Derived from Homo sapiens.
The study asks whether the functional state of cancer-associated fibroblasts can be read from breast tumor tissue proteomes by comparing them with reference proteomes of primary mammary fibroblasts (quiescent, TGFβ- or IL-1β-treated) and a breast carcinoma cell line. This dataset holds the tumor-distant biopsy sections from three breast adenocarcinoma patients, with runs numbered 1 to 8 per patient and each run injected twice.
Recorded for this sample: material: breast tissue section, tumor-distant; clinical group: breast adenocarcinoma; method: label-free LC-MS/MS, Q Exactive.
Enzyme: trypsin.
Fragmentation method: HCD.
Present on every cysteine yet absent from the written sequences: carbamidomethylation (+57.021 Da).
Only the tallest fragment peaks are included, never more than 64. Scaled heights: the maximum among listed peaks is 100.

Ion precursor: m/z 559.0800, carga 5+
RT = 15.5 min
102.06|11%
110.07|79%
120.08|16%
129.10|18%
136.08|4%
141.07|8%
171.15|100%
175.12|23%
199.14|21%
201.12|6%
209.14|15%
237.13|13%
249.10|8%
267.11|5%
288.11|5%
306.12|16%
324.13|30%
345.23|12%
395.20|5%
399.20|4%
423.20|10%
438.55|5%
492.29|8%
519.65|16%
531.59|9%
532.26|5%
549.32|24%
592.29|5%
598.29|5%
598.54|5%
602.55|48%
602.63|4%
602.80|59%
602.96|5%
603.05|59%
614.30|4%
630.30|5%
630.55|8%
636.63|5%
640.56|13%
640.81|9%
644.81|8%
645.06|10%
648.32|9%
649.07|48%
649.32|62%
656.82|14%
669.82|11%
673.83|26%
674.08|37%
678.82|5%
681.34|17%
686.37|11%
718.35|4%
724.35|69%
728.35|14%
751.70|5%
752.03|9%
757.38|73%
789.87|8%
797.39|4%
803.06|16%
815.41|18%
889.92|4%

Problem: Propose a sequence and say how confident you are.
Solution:
1. VVGEHVEVHARHEERPDEHGFVAR - high

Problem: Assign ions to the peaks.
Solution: y1 at 175.12; y3 at 345.23; y4 at 492.29; y5 at 549.32; y6 at 686.37; y7 at 815.41; y10++ at 592.29; y10+++ at 395.20; y11++ at 656.82; y13++ at 789.87; y15+++ at 602.63; y16+++ at 648.32; y17+++ at 681.34; y18+++ at 724.35; y19+++ at 757.38; y20+++ at 803.06; b2 at 199.14; y7-H2O++ at 399.20; a2 at 171.15; internal HV-CO at 209.14; internal HV at 237.13; internal EH-H2O at 249.10; internal EH at 267.11; internal GEH-H2O at 306.12; internal GEH at 324.13; internal VGEH at 423.20; immonium E at 102.06; immonium H at 110.07; immonium F at 120.08

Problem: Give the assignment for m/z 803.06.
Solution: Identity of m/z 803.06: y20+++ - the last 20 residues (HVEVHARHEERPDEHGFVAR), charge 3+.

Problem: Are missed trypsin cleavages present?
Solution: Cleavage was missed after R11, for a total of 1.

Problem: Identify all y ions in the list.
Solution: y1, y3, y4, y5, y6, y7, y10, y11, y13, y15, y16, y17, y18, y19 and y20.